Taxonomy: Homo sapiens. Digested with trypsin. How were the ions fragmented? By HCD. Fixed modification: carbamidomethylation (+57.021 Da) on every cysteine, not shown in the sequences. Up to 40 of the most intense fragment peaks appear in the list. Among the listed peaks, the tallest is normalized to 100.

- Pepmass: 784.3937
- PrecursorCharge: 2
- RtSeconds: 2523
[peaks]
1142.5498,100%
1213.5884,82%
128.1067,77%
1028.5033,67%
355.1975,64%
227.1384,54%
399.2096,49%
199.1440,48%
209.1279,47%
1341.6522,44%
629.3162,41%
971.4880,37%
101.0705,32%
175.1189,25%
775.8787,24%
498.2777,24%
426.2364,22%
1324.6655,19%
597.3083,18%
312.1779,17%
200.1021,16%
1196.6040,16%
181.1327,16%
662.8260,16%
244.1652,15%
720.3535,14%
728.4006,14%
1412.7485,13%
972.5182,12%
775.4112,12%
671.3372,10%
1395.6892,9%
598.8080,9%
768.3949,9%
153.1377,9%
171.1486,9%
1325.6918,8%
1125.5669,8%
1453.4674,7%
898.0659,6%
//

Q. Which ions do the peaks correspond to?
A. {"175.1189": "y1 +R", "312.1779": "y2 +H", "399.2096": "y3 +S", "498.2777": "y4 +V", "629.3162": "y5 +M", "971.4880": "y8 +WGV", "1028.5033": "y9 +G", "1142.5498": "y10 +N", "1213.5884": "y11 +A", "1341.6522": "y12 +Q", "671.3372": "y12(2+)", "227.1384": "b2 +[+42.0106]-LA", "355.1975": "b3 +Q", "426.2364": "b4 +A", "209.1279": "b2-H2O", "128.1067": "a1", "199.1440": "a2", "775.8787": "precursor-NH3(2+)", "200.1021": "int. AQ", "101.0705": "imm(Q)"}

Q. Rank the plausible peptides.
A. [+42.0106]-LAQANGWGVMVSHR
Probability correct: 0.99

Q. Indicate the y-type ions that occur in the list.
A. y1, y2, y3, y4, y5, y8, y9, y10, y11 and y12.